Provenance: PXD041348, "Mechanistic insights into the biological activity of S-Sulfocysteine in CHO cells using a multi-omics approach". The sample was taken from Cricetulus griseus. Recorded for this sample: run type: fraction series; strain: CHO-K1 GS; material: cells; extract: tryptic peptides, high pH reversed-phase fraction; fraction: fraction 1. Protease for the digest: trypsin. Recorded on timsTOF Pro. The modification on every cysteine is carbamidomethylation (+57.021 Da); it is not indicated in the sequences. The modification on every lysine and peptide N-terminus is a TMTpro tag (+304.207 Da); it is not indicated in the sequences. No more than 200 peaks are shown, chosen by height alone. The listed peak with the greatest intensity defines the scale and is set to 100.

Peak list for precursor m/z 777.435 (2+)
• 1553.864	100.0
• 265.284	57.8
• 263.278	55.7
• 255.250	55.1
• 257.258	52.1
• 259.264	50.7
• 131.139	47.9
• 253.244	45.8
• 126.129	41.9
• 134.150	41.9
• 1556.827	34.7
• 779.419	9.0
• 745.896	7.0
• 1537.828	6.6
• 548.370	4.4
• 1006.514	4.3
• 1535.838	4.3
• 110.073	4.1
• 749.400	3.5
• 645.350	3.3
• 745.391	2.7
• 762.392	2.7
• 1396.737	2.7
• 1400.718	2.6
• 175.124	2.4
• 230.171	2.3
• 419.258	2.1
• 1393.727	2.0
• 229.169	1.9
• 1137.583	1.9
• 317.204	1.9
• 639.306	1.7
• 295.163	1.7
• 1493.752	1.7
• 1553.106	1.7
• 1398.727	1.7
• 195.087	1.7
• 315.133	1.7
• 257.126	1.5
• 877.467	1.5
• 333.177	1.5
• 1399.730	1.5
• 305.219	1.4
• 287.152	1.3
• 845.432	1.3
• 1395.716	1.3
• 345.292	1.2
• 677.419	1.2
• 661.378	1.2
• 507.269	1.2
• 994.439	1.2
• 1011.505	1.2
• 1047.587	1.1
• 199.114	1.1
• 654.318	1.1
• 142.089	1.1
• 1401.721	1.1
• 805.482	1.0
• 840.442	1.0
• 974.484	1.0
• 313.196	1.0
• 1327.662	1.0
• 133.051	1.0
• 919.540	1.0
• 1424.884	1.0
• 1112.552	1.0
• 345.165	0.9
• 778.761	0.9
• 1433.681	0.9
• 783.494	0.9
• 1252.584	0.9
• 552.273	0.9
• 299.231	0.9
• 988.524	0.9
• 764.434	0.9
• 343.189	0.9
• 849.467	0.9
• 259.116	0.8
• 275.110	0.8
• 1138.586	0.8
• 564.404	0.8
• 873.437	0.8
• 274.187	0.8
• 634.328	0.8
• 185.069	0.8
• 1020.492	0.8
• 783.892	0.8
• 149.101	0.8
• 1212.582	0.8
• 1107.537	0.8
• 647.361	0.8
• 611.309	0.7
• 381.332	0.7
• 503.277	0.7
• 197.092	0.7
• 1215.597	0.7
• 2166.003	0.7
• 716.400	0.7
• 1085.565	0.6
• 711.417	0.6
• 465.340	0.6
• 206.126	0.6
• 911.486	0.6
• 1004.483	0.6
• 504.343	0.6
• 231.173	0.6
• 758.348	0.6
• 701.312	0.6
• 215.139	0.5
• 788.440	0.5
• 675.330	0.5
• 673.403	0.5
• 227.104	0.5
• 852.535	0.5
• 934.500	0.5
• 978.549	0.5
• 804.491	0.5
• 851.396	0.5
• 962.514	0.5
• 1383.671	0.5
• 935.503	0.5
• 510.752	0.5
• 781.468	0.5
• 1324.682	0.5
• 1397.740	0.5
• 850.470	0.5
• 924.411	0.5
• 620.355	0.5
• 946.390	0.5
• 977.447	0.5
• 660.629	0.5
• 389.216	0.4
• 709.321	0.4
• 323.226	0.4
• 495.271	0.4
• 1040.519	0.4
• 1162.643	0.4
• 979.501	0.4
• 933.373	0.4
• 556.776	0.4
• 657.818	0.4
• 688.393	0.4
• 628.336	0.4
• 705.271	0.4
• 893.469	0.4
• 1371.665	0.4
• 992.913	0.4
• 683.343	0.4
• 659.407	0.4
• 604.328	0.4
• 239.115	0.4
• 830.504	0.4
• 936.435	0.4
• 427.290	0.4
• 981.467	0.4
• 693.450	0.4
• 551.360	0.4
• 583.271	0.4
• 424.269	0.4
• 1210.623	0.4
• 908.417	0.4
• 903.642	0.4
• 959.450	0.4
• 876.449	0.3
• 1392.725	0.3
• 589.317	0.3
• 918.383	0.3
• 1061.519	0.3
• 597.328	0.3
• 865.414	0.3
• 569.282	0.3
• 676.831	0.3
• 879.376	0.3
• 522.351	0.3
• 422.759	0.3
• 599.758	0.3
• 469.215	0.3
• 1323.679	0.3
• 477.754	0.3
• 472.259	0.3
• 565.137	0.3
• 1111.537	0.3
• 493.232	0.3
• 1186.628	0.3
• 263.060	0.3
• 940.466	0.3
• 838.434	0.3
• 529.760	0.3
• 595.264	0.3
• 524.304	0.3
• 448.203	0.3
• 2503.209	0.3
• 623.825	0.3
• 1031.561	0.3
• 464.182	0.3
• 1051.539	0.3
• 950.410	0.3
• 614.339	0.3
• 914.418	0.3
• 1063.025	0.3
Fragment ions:
precursor+	1553.864
tag reporter	131.139
tag reporter	126.129
tag reporter	134.150
y2+	548.370
b6+	1006.514
b4+	749.400
b5+	877.467
y3+	677.419
b2+	507.269
y6+	1047.587
y4+	805.482
a5+	849.467
b7-H2O+	1085.565
y4-NH3+	788.440
a5+ isotope	850.470
b3+	620.355
y7+	1162.643
y3-H2O+	659.407
y6++	524.304
Potential peptides:
#1 SDLEQEPK: 0.90
Elemental formula: C55[13C]14H114N12[15N]4O23
Backbone bonds with an ion: 6 of 7
Neutral mass: 1552.855 Da
Stretches of unproven order: P7-K8
Another precursor seems to contribute: EAEQPCPVTHGAGVADEVR (3+, m/z 776.05): y2+ 274.187, y7+ 745.391, b4+ 762.392, y12+ 1210.623, b8+ 1215.597